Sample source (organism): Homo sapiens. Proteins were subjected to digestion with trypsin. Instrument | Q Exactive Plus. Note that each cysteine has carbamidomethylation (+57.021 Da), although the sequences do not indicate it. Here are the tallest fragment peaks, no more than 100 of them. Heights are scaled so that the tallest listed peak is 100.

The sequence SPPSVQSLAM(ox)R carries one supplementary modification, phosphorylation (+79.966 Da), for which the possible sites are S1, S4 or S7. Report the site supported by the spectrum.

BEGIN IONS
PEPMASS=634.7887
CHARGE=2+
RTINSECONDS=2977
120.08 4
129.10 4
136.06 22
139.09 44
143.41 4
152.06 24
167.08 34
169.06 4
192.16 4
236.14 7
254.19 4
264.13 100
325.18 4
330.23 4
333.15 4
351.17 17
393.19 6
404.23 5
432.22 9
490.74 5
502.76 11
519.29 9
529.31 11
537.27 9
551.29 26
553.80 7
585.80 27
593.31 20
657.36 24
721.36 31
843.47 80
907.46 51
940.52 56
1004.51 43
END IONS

The fragment evidence, y10^2 at 551.29, y8 at 907.46 and y9 at 1004.51, agrees with S1 but not with S4. It is S1, and not S7, that fits y6 at 721.36, y8 at 907.46 and y9 at 1004.51. The location is S1: S(ph)PPSVQSLAM(ox)R.

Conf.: 99%
Annotated peaks: 393.19 y3 +AM(ox)R, 593.31 y5 +SL, 721.36 y6 +Q, 907.46 y8 +SV, 1004.51 y9 +P, 502.76 y9^2, 551.29 y10^2 +P, 529.31 y5-CH4SO, 657.36 y6-CH4SO, 843.47 y8-CH4SO, 940.52 y9-CH4SO, 519.29 y10-CH4SO^2, 167.08 b2-H3PO4, 264.13 b3-H3PO4, 351.17 b4-H3PO4, 585.80 precursor-H3PO4^2